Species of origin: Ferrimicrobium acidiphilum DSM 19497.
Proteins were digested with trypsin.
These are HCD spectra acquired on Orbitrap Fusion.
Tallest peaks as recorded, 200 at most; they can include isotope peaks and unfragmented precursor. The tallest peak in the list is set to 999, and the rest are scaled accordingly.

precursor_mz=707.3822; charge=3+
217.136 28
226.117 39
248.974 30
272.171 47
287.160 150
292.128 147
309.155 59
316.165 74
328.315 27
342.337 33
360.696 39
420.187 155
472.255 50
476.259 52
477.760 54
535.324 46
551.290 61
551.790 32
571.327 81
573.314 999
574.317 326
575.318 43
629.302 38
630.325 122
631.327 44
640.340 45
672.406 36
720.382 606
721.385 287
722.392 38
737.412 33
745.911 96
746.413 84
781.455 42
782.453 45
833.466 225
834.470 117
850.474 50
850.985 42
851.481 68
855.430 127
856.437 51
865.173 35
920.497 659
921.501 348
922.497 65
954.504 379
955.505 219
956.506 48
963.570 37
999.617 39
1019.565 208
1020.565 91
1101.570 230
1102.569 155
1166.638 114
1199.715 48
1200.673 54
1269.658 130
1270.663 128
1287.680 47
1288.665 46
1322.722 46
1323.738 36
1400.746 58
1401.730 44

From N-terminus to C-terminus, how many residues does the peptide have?
It has 20 residues.

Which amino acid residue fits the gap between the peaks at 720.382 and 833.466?
The match is leucine or isoleucine (L/I): gap 113.084, residue mass 113.084.

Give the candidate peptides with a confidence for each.
  AGYQPLPAGVFVSLFPGFPR: almost certain, 99%

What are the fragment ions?
226.12: int. QP | 272.17: y_2 | 287.16: y_5 2+ | 292.13: b_3 | 360.70: y_6 2+ | 420.19: b_4 | 472.26: int. PAGVF | 476.26: y_4 | 535.32: int. PLPAGV | 571.33: int. PAGVFV | 573.31: y_5 | 574.32: y_5 iso1 | 575.32: y_5 iso2 | 630.33: b_6 | 631.33: b_6 iso1 | 720.38: y_6 | 721.39: y_6 iso1 | 722.39: y_6 iso2 | 745.91: y_14 2+ | 746.41: y_14 2+ iso1 | 833.47: y_7 | 834.47: y_7 iso1 | 855.43: b_9 | 856.44: b_9 iso1 | 920.50: y_8 | 921.50: y_8 iso1 | 922.50: y_8 iso2 | 954.50: b_10 | 955.51: b_10 iso1 | 956.51: b_10 iso2 | 1019.57: y_9 | 1020.57: y_9 iso1 | 1101.57: b_11 | 1102.57: b_11 iso1 | 1166.64: y_10 | 1269.66: b_13-H2O | 1270.66: b_13-H2O iso1 | 1287.68: b_13 | 1322.72: y_12 | 1400.75: b_14

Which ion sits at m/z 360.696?
Ion: y_6 2+. m/z: 360.696. Corresponds to the last 6 residues (FPGFPR), charge 2+.

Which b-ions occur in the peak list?
b3, b4, b6, b9, b10, b11, b13 and b14.

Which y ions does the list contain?
y2, y4, y5, y6, y7, y8, y9, y10, y12 and y14.

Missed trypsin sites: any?
Missed sites: 0.